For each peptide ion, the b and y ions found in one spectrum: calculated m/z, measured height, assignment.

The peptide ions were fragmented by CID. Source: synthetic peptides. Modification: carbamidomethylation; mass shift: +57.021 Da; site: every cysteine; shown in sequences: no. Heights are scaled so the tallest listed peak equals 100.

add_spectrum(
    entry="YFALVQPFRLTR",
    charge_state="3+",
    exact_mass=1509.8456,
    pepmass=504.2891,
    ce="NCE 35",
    peaks=[(311.139, 100, "b_2"), (565.346, 70, "y_9++"), (674.398, 49, "y_11++"), (382.176, 42, "b_3"), (459.269, 29, "y_7++"), (395.240, 18, "y_6++"), (495.260, 17, "b_4"), (508.804, 17, "y_8++"), (594.329, 9, "b_5"), (722.387, 3, "b_6"), (789.473, 2, "y_6"), (175.119, 1, "y_1"), (389.251, 1, "y_3"), (273.180, 1, "y_4++"), (618.350, 1, "b_10++"), (692.420, 1, "y_5"), (276.167, 1, "y_2"), (545.352, 1, "y_4"), (346.714, 1, "y_5++"), (195.129, 1, "y_3++"), (966.508, 1, "b_8"), (819.440, 1, "b_7"), (917.532, 1, "y_7")]
)

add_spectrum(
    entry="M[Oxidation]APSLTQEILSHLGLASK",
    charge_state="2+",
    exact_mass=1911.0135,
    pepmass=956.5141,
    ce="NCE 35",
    peaks=[(847.478, 100, "y_16++"), (925.547, 43, "y_9"), (812.462, 23, "y_8"), (1396.779, 13, "y_13"), (1038.631, 12, "y_10"), (725.430, 10, "y_7"), (1167.673, 10, "y_11"), (883.461, 9, "b_17++"), (475.287, 9, "y_5"), (1295.732, 8, "y_12"), (874.398, 8, "b_8"), (839.945, 7, "b_16++"), (588.372, 7, "y_6"), (1437.741, 6, "b_13"), (1100.566, 6, "b_10"), (1324.657, 5, "b_12"), (987.482, 5, "b_9"), (1607.846, 4, "b_15"), (1693.948, 4, "y_16"), (804.427, 3, "b_15++"), (305.182, 3, "y_3"), (1187.598, 3, "b_11"), (617.296, 3, "b_6"), (745.355, 3, "b_7"), (516.249, 2, "b_5"), (1678.883, 2, "b_16"), (1509.864, 2, "y_14"), (418.266, 2, "y_4"), (755.435, 2, "y_14++"), (719.374, 2, "b_13++"), (698.893, 2, "y_13++"), (1765.915, 1, "b_17"), (1494.762, 1, "b_14"), (1596.896, 1, "y_15"), (648.370, 1, "y_12++"), (747.885, 1, "b_14++"), (584.340, 1, "y_11++"), (403.165, 1, "b_4"), (316.133, 1, "b_3"), (463.277, 1, "y_9++"), (1764.985, 1, "y_17")]
)

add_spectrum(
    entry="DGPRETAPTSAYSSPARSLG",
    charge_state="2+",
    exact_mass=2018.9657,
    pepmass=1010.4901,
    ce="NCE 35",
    peaks=[(952.977, 100, "y_19++"), (1293.643, 2, "y_13"), (924.466, 1, "y_18++"), (1465.728, 1, "y_15"), (1364.680, 1, "y_14"), (875.940, 1, "y_17++"), (872.916, 1, "b_17++"), (1594.771, 1, "y_16"), (972.974, 1, "b_19++"), (600.346, 1, "y_6"), (1095.543, 1, "y_11"), (774.410, 1, "y_8"), (1246.570, 1, "b_12"), (687.378, 1, "y_7"), (916.432, 1, "b_18++"), (727.337, 1, "b_7"), (1420.634, 1, "b_14"), (925.437, 1, "b_9"), (1083.506, 1, "b_11"), (555.252, 1, "b_5"), (1333.602, 1, "b_13"), (1196.591, 1, "y_12"), (432.257, 1, "y_4"), (797.889, 1, "y_16++"), (426.210, 1, "b_4"), (824.390, 1, "b_8"), (1588.724, 1, "b_16"), (656.300, 1, "b_6"), (794.866, 1, "b_16++"), (503.294, 1, "y_5"), (542.257, 1, "b_11++"), (647.325, 1, "y_13++"), (598.799, 1, "y_12++"), (667.305, 1, "b_13++"), (1517.687, 1, "b_15"), (759.347, 1, "b_15++"), (548.275, 1, "y_11++")]
)

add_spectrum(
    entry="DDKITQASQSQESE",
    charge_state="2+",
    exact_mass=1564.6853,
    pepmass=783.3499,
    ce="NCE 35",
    peaks=[(701.346, 100, "b_6"), (772.384, 84, "b_7"), (865.353, 80, "y_8"), (1094.460, 65, "y_10"), (709.823, 64, "b_13++"), (987.474, 58, "b_9"), (794.316, 50, "y_7"), (993.412, 46, "y_9"), (579.226, 45, "y_5"), (472.240, 40, "b_4"), (573.288, 39, "b_5"), (666.307, 35, "b_12++"), (707.284, 35, "y_6"), (859.416, 34, "b_8"), (1202.565, 30, "b_11"), (1331.607, 26, "b_12"), (1074.506, 17, "b_10"), (1207.544, 11, "y_11"), (668.323, 11, "y_12++"), (492.194, 9, "y_4"), (359.156, 9, "b_3"), (364.135, 9, "y_3"), (725.836, 6, "y_13++"), (235.092, 6, "y_2"), (601.786, 2, "b_11++"), (1418.639, 1, "b_13"), (430.211, 1, "b_8++"), (386.695, 1, "b_7++"), (231.061, 1, "b_2"), (1335.639, 1, "y_12"), (494.241, 1, "b_9++")]
)

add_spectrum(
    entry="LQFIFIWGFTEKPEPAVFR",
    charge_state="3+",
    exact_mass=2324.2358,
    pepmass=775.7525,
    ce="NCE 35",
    peaks=[(912.478, 100, "y_15++"), (969.020, 64, "y_16++"), (838.943, 37, "y_14++"), (689.362, 37, "y_12++"), (815.441, 23, "y_7"), (762.455, 18, "b_6"), (389.218, 17, "b_3"), (242.150, 13, "b_2"), (660.851, 12, "y_11++"), (782.401, 9, "y_13++"), (755.908, 9, "b_12++"), (587.317, 9, "y_10++"), (948.534, 9, "b_7"), (589.346, 8, "y_5"), (502.302, 8, "b_4"), (1106.583, 7, "y_18++"), (472.272, 6, "y_8++"), (649.371, 6, "b_5"), (943.536, 5, "y_8"), (408.224, 4, "y_7++"), (536.793, 4, "y_9++"), (718.388, 4, "y_6"), (1005.556, 3, "b_8"), (953.001, 3, "b_16++"), (868.956, 3, "b_14++"), (1072.579, 2, "y_9"), (1152.624, 2, "b_9"), (1076.069, 2, "b_18++"), (1002.535, 2, "b_17++"), (1510.809, 1, "b_12"), (492.293, 1, "y_4"), (1173.626, 1, "y_10"), (421.256, 1, "y_3"), (804.435, 1, "b_13++"), (1382.714, 1, "b_11"), (322.187, 1, "y_2"), (1253.672, 1, "b_10"), (295.176, 1, "y_5++"), (1377.716, 1, "y_12"), (1823.948, 1, "y_15"), (1320.695, 1, "y_11")]
)

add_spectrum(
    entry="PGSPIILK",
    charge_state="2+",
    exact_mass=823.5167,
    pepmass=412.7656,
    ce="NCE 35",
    peaks=[(727.471, 100, "y_7"), (583.418, 66, "y_5"), (670.450, 62, "y_6"), (155.081, 38, "b_2"), (242.114, 36, "b_3"), (565.334, 32, "b_6"), (678.419, 26, "b_7"), (260.197, 25, "y_2"), (147.113, 20, "y_1"), (452.250, 15, "b_5"), (373.281, 15, "y_3"), (486.365, 6, "y_4"), (292.213, 6, "y_5++"), (335.729, 4, "y_6++"), (339.166, 2, "b_4")]
)

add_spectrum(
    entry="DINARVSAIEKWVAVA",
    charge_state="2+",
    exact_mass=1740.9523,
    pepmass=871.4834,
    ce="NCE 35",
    peaks=[(940.521, 100, "b_9"), (826.960, 87, "b_15++"), (1069.564, 80, "b_10"), (827.437, 78, "b_8"), (692.373, 36, "b_12++"), (741.907, 30, "b_13++"), (1197.659, 29, "b_11"), (756.400, 28, "b_7"), (777.425, 26, "b_14++"), (757.428, 21, "y_14++"), (669.368, 19, "b_6"), (813.970, 13, "y_15++"), (570.299, 9, "b_5"), (802.446, 7, "y_7"), (673.403, 6, "y_6"), (414.198, 6, "b_4"), (414.222, 6, "b_8++"), (599.333, 5, "b_11++"), (1383.738, 4, "b_12"), (700.406, 3, "y_13++"), (545.308, 3, "y_5"), (1073.599, 2, "y_10"), (986.567, 2, "y_9"), (915.530, 2, "y_8"), (343.161, 1, "b_3"), (1482.806, 1, "b_13"), (535.285, 1, "b_10++"), (1328.769, 1, "y_12"), (1172.667, 1, "y_11"), (664.888, 1, "y_12++"), (537.303, 1, "y_10++"), (458.269, 1, "y_8++"), (1513.849, 1, "y_14"), (1553.844, 1, "b_14"), (1399.806, 1, "y_13"), (359.229, 1, "y_4"), (260.160, 1, "y_3")]
)

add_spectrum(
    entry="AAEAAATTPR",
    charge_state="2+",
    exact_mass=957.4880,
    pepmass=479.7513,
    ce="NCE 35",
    peaks=[(272.124, 100, "b_3"), (272.172, 100, "y_2"), (545.304, 97, "y_5"), (474.267, 96, "y_4"), (373.219, 68, "y_3"), (414.198, 61, "b_5"), (616.341, 53, "y_6"), (687.331, 51, "b_8"), (687.378, 51, "y_7"), (586.283, 50, "b_7"), (408.714, 43, "y_8++"), (343.161, 37, "b_4"), (444.233, 16, "y_9++"), (175.119, 14, "y_1"), (784.384, 13, "b_9"), (816.421, 13, "y_8"), (143.081, 7, "b_2"), (485.235, 7, "b_6"), (344.193, 6, "y_7++"), (273.156, 6, "y_5++"), (887.458, 1, "y_9")]
)